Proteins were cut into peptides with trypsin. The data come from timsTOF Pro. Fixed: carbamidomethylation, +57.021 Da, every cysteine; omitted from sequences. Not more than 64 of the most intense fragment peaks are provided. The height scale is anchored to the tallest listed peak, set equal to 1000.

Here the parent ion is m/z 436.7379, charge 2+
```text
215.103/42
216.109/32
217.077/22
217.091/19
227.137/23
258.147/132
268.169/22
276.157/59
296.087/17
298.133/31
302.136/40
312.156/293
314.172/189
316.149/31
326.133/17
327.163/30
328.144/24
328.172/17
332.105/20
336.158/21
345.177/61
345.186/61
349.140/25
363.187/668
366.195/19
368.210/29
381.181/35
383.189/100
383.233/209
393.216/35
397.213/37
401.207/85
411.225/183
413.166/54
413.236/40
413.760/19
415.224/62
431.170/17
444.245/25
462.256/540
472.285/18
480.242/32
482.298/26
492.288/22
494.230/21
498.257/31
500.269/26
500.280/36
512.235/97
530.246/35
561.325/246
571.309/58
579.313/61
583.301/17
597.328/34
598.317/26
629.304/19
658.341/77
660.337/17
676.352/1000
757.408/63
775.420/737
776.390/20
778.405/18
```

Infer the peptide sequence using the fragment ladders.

In neutral form, the 2+ precursor at m/z 436.7379 has a mass of 871.461 Da.

We read the y series from the C-terminus, starting from water plus a proton (19.018):
y2 276.157: +257.139 = a mass that would fit E + K, or R + T
y3 363.187: +87.030 = S
y4 462.256: +99.069 = V
y5 561.325: +99.069 = V
y6 676.352: +115.027 = D
y7 775.420: +99.068 = V
Between the last y ion and the whole peptide (MH+): 97.05 = P

The b series is read from the N-terminus and starts from a proton (1.007):
b 312.156: +311.149 = a stretch that the mass alone does not identify
b 411.225: +99.069 = V
b 597.328: +186.103 = a mass that would fit S + V
MH+ less water exceeds the last b ion by 257.13, corresponding to a mass that would fit A + W, or E + K, or R + T

So far the sequence reads PVDVVS(257.139 Da), with masses in place of the unread parts.

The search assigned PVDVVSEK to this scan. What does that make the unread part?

Gap 257.139 -> EK (257.138)
The peptide's calculated mass is 871.465 Da.

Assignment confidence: near certain
Fragment ions:
ion	m/z
y6	676.352
y7	775.420
y3	363.187
y4	462.256
b3	312.156
y5	561.325
internal-VDV	314.172
b4	411.225
y2-H2O	258.147
y6-H2O	658.341
y7-H2O	757.408
b6-H2O	579.313
y3-H2O	345.177
y2	276.157
internal-VD	215.103
b4-H2O	393.216
b6	597.328
internal-VSE	316.149
y4-H2O	444.245